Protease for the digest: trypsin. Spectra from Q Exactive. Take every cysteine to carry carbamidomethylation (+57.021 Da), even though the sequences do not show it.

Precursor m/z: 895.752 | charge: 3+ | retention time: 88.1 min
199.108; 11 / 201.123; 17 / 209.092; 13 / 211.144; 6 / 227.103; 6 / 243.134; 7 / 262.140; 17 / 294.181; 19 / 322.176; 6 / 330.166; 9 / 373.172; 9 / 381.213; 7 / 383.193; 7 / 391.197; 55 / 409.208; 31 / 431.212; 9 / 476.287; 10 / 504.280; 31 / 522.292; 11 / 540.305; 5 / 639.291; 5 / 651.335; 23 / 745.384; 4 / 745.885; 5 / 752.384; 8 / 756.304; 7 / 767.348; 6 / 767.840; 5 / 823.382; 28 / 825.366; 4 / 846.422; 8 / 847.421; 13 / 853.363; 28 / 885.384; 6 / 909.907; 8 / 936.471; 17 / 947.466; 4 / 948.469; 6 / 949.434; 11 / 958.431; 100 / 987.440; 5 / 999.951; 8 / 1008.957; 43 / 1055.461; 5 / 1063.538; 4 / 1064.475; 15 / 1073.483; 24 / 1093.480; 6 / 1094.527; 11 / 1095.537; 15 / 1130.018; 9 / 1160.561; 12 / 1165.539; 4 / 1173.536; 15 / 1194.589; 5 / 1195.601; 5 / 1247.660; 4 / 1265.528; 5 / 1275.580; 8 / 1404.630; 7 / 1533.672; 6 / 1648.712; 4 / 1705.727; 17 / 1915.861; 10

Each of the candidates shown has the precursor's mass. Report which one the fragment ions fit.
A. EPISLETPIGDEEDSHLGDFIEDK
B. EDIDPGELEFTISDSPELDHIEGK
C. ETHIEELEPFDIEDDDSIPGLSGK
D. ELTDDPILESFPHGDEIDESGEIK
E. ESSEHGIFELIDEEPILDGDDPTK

A
The b and y ion matches total 20 for A, 2 for B, 1 for C, 1 for D and 0 for E.

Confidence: near certain, 99%
Matched peaks: 958.431 is y(17)²⁺ | 1008.957 is y(18)²⁺ | 409.208 is b(4)-H2O | 853.363 is y(15)²⁺ | 823.382 is y(7) | 1073.483 is y(19)²⁺ | 651.335 is y(5) | 936.471 is y(8) | 201.123 is int(IS) | 262.140 is y(2) | 1705.727 is y(15) | 1173.536 is y(21)²⁺ | 1064.475 is y(19)-H2O²⁺ | 209.092 is b(2)-H2O | 1160.561 is y(10) | 199.108 is a(2) | 522.292 is b(5)-H2O | 949.434 is y(17)-H2O²⁺ | 1915.861 is y(17) | 373.172 is y(3)-H2O | 1130.018 is y(20)²⁺ | 330.166 is int(SLE) | 431.212 is int(SLET) | 999.951 is y(18)-H2O²⁺ | 752.384 is b(7)-H2O | 909.907 is y(16)²⁺ | 1275.580 is y(11) | 383.193 is int(PIGD) | 1404.630 is y(12) | 243.134 is int(LE) | 1533.672 is y(13) | 322.176 is b(3)-H2O | 227.103 is b(2) | 211.144 is int(PI) | 540.305 is b(5) | 1648.712 is y(14)